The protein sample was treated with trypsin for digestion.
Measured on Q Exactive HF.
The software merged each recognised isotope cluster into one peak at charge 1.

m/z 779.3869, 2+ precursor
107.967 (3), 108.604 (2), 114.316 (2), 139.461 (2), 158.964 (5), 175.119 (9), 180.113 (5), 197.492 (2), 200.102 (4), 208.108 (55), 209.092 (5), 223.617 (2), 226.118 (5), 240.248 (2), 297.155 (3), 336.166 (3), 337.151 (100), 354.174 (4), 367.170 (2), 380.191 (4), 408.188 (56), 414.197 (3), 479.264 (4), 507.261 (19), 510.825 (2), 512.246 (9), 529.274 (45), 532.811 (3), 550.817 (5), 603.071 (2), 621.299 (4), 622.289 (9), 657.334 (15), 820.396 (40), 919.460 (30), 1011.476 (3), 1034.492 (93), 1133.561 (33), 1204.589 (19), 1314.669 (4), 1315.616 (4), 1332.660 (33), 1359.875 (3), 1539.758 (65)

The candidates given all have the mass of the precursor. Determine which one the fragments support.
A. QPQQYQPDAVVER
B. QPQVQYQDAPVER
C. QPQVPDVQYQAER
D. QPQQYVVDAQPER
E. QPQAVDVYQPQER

It is E, QPQAVDVYQPQER.

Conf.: 99%
Explained peaks:
y1 175.119
y4 529.274
y5 657.334
y6 820.396
y7 919.460
y8 1034.492
y9 1133.561
y10 1204.589
y11 1332.660
b2 226.118
b3 354.174
y4-NH3 512.246
y11-NH3 1315.616
b2-H2O 208.108
b2-NH3 209.092
b3-H2O 336.166
b3-NH3 337.151
b4-NH3 408.188
b5-NH3 507.261
b6-H2O 621.299
b6-NH3 622.289
QA internal 200.102
PQA internal 297.155
QAVD internal 414.197